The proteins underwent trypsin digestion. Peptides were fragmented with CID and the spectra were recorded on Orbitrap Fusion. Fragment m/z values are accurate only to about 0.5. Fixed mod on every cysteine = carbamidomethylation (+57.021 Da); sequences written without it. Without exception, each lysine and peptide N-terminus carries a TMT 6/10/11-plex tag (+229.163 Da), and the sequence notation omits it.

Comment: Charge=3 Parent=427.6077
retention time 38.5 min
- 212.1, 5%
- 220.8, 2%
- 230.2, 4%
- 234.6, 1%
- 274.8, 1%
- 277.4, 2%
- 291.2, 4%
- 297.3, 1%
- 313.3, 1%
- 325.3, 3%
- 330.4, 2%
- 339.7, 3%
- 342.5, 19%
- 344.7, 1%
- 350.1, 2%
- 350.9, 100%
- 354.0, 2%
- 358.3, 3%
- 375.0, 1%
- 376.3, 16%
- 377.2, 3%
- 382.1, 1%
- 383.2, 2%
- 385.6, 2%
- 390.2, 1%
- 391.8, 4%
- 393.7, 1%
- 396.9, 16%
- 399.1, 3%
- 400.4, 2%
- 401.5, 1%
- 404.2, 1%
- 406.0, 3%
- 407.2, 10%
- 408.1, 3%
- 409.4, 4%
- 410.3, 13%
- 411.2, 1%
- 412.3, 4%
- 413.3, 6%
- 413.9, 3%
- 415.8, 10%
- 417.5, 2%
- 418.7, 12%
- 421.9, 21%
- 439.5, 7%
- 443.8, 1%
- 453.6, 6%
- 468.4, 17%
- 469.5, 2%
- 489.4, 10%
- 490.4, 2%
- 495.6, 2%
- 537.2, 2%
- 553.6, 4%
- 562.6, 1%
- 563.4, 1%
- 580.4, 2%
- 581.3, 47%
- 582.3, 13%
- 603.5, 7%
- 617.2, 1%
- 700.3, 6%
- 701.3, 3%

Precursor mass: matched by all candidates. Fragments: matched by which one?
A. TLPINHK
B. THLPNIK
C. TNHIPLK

Best fit: B

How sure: 99%
Assigned peaks: y1 +K at 376.3 | y2 +I at 489.4 | y3 +N at 603.5 | y4 +P at 700.3 | y4^2 at 350.9 | y5^2 +L at 407.2 | b2 +TH at 468.4 | b3 +L at 581.3 | b4^2 +P at 339.7 | b5^2 +N at 396.9 | precursor-18^3 at 421.9 | y1+i at 377.2 | b2+i at 469.5 | y2+i at 490.4 | b3+i at 582.3 | y4+i at 701.3